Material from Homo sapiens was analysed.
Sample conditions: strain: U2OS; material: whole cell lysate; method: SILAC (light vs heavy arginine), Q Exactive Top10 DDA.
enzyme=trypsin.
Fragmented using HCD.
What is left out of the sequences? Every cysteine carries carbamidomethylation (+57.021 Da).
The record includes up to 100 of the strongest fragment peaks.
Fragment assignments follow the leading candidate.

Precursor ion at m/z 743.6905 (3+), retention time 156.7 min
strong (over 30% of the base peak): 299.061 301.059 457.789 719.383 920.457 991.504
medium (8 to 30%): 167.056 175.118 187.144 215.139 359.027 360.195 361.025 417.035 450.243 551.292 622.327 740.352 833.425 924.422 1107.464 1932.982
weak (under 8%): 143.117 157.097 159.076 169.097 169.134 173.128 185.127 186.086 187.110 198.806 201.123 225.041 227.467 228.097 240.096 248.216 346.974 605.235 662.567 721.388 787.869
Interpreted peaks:
175.118 y_1
450.243 y_3
551.292 y_4
622.327 y_5
719.383 y_6
360.195 y_6 2+
833.425 y_7
920.457 y_8
186.086 b_3
1107.464 b_13-H2O
159.076 int(SA)
169.097 int(PA)
185.127 int(LA)
187.144 int(TL-CO)
215.139 int(TL)
Leading candidate: GAGSSAFSQSSGTLASNPATFQR
Certainty: 90%
Formula: C93H145N29O35
Precursor mass error: +1.7 ppm
Intensity explained: 47%
Cleavages seen: 8 of 22
Organism: Homo sapiens
Measured neutral mass: 2228.050 Da